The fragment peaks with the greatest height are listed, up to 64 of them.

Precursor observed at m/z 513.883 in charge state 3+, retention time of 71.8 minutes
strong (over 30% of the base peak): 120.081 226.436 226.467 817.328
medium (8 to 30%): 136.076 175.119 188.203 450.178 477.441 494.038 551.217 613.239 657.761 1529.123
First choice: C(cam)IYNTAGFYC(cam)DR (prob. 90%)
Mods: carbamidomethylation on C1 and carbamidomethylation on C10
Monoisotopic mass: 1538.6282 Da
Explained intensity: 35%
From protein: Laminin subunit gamma-1 (LAMC1, P11047)
Protein positions: 852-863
Organism: Homo sapiens
Measured neutral mass: 1538.627 Da
Stretches of unproven order: C1-A6, G7-F8, C10-D11
Marked peaks:
m/z 120.081: immonium F
m/z 817.328: y6
m/z 613.239: y4
m/z 450.178: y3
m/z 136.076: immonium Y
m/z 175.119: y1

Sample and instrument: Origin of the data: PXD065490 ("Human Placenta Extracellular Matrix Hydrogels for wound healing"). Taxonomy: Homo sapiens. Conditions of this sample: material: decellularized placental extracellular matrix. Proteins were subjected to digestion with trypsin. Mass spectrometer: Orbitrap Exploris 480.